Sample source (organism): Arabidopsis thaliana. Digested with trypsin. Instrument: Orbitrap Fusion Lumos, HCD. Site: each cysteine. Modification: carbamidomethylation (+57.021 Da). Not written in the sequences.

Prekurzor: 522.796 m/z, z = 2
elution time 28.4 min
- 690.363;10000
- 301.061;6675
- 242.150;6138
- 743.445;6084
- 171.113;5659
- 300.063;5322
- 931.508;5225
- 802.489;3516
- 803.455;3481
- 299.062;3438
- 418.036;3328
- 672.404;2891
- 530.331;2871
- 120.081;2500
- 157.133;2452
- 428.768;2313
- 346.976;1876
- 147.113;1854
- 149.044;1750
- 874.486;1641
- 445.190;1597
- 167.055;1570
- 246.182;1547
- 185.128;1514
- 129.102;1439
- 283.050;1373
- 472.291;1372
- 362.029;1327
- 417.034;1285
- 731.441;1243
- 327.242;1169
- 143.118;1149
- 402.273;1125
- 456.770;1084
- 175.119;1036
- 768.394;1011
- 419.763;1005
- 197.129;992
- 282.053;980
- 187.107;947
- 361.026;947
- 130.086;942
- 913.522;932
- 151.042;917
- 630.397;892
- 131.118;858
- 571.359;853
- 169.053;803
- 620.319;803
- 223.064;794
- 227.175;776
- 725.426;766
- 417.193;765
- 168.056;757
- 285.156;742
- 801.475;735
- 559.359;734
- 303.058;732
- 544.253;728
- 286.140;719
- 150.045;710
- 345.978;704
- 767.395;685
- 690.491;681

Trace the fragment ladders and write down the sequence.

The precursor appears at m/z 522.796 with charge 2+; its neutral mass is 1043.577 Da.

y series, C-terminal residue first, counted from water plus a proton (19.018):
y1 147.113: +128.095 = K
y2 246.182: +99.069 = V
y ion 402.273: +156.091 = tentatively R, or G + V, order unknown
y ion 530.331: +128.058 = tentatively Q, or A + G, order unknown
y ion 690.363: +160.032 = C(+57.02)
y ion 803.455: +113.092 = L/I
y ion 874.486: +71.031 = A
y ion 931.508: +57.022 = G
From the last y ion to the intact peptide (MH+): 113.08 = L/I

The b-ion series, read from the N-terminus, with a start of 1.007 (one proton):
b2 171.113: +170.106 = tentatively A + V, or G + L/I, order unknown
b3 242.150: +71.037 = A

These singly charged ions give only part of the sequence: LGALC[128.058][156.091]VK. I and L are not distinguished.

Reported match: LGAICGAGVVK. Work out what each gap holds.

128.058 = GA (calculated 128.059)
156.091 = GV (calculated 156.090)
Calculated mass 1043.580 Da; observed 1043.577 Da.

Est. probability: 0.99
Marked peaks: 129.102 (y1-H2O), 130.086 (y1-NH3), 143.118 (a2), 147.113 (y1), 171.113 (b2), 242.150 (b3), 246.182 (y2), 285.156 (internal GAGV), 327.242 (y3-H2O), 402.273 (y4), 530.331 (y6), 690.363 (y7), 803.455 (y8), 874.486 (y9), 931.508 (y10)